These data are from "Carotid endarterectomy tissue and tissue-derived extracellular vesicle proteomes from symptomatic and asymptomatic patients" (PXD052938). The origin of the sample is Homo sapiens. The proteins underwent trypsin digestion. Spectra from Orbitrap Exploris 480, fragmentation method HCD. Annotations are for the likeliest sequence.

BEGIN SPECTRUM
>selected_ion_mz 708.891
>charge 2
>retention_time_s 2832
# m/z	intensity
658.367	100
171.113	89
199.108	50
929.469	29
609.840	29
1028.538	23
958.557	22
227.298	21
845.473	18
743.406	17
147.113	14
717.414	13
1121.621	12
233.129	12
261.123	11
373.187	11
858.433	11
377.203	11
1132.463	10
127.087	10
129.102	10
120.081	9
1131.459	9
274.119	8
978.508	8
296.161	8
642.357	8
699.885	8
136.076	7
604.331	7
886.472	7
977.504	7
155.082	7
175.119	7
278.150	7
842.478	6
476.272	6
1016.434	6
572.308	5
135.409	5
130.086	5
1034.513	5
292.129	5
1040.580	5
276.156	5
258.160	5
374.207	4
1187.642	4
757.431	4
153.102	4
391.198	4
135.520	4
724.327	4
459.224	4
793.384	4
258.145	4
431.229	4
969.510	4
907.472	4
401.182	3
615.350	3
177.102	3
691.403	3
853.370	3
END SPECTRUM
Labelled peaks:
ion	m/z
y1-H2O	129.102
y1-NH3	130.086
imm. Y	136.076
y1	147.113
a2	171.113
b2	199.108
int. PY-CO	233.129
y2-H2O	258.145
int. PY	261.123
y2	276.156
b3-H2O	278.150
b3	296.161
int. PYL	374.207
y3	377.203
a4	431.229
b4	459.224
y4	476.272
b5	572.308
y5	604.331
y10 2+	609.840
int. PYLQL	615.350
y11 2+	658.367
parent-H2O 2+	699.885
y6	717.414
y7	845.473
y8	958.557
b9	1040.580
y9	1121.621
Assignment: TPPYLQLQVTEK (confidence 99%)
PTMs: none
Calculated mass: 1415.7660 Da
Bonds covered: 11 of 11
Protein: Laminin subunit alpha-5 (LAMA5, O15230)
Residues: 3566-3577
Protein's organism: Homo sapiens
Probable second peptide in the scan: GFSVVADTPELQR (2+), giving y1 175.119, b3 292.129, b4 391.198, y5 642.357, y6 743.406, y7 858.433, y8 929.469, y9 1028.538